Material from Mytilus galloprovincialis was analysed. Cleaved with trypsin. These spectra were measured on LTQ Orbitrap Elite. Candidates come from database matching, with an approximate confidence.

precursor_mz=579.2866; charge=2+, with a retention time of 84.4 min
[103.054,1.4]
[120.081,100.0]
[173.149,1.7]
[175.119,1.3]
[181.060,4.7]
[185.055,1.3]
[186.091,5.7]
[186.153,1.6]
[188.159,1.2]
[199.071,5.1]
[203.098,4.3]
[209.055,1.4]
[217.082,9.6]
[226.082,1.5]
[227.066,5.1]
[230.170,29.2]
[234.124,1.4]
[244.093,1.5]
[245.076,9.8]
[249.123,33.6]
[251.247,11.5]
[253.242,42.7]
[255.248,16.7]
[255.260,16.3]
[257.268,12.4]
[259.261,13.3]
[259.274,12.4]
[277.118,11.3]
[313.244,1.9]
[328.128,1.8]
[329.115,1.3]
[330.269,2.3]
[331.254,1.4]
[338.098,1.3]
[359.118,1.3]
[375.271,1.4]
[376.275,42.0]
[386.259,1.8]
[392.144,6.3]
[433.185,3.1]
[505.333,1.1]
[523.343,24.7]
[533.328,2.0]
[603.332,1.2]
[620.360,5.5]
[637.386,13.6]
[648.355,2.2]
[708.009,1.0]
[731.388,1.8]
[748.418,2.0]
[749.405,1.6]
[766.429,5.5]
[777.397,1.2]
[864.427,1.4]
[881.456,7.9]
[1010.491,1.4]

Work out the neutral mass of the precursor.
In daltons, 1156.559, from (m/z − 1.00728) × 2.

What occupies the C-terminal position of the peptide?
Lysine, written K.

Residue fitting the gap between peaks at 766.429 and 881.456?
A gap of 115.027 fits aspartate (D), residue mass 115.027.

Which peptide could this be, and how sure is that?
1) FEDENFK[TMT6plex] (99%)

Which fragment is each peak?
376.275 (y1), 523.343 (y2), 637.386 (y3), 766.429 (y4), 881.456 (y5), 1010.491 (y6), 277.118 (b2), 392.144 (b3), 505.333 (y2-H2O), 620.360 (y3-NH3), 748.418 (y4-H2O), 749.405 (y4-NH3), 864.427 (y5-NH3), 249.123 (a2), 217.082 (int. ED-CO), 226.082 (int. EN-H2O), 227.066 (int. ED-H2O), 244.093 (int. EN), 245.076 (int. ED), 359.118 (int. DEN), 120.081 (imm F), 230.170 (tag ion)

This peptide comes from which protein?
CARD domain-containing protein (MGAL_10B002602, A0A8B6H666), residues 279 to 285; it is shared, with other genes numbering 1.

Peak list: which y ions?
y1, y2, y3, y4, y5 and y6.